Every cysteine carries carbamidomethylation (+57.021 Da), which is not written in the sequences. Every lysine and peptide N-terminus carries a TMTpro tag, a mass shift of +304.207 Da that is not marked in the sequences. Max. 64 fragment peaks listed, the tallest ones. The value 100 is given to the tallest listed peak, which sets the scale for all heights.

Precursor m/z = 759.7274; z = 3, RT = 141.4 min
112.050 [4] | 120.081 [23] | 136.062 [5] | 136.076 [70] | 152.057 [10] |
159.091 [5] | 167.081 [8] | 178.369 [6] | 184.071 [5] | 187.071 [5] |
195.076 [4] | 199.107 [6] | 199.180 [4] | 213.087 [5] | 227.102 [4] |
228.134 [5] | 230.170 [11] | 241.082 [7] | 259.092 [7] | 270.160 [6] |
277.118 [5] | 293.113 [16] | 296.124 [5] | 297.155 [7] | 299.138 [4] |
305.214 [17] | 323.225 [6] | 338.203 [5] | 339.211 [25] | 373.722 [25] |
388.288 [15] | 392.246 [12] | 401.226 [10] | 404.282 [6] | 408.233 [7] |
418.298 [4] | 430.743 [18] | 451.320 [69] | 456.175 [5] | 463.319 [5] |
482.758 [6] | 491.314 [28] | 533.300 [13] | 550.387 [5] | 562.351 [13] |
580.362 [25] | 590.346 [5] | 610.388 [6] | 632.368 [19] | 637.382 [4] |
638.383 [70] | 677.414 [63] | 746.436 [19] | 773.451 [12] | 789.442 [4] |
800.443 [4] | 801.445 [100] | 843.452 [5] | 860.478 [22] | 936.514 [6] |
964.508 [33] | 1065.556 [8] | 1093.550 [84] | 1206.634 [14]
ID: SVFYYEILNS[+79.9663]PEK, probability 99%
Bond coverage: 10 of 12
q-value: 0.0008
Peptide ends: one end was not made by the enzyme
Residues the ladder does not order: L8-S10
Peak assignments: Imm-F 120.081; Imm-Y 136.076; int PE-CO 199.107; int PE 227.102; int LN 228.134; int YE 293.113; intact tag 305.214; y(3)++ 339.211; y(4)-H3PO4++ 373.722; b(1)+ 392.246; y(5)-H3PO4++ 430.743; y(1)+ 451.320; int YYE 456.175; a(2)+ 463.319; b(2)+ 491.314; y(2)-H2O+ 562.351; y(2)+ 580.362; a(3)+ 610.388; b(3)+ 638.383; y(3)+ 677.414; y(4)-H3PO4+ 746.436; a(4)+ 773.451; b(4)+ 801.445; y(5)-H3PO4+ 860.478; a(5)+ 936.514; b(5)+ 964.508; a(6)+ 1065.556; b(6)+ 1093.550; b(7)+ 1206.634

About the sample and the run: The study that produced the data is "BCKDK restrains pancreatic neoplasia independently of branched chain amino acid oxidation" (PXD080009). Sampled organism(s): Mus musculus. Experimental condition: material: pancreas tissue; extract: phosphopeptide enrichment (Fe-NTA). The protease used was trypsin. For these measurements the instrument was Orbitrap Fusion Lumos and fragmentation was done by HCD.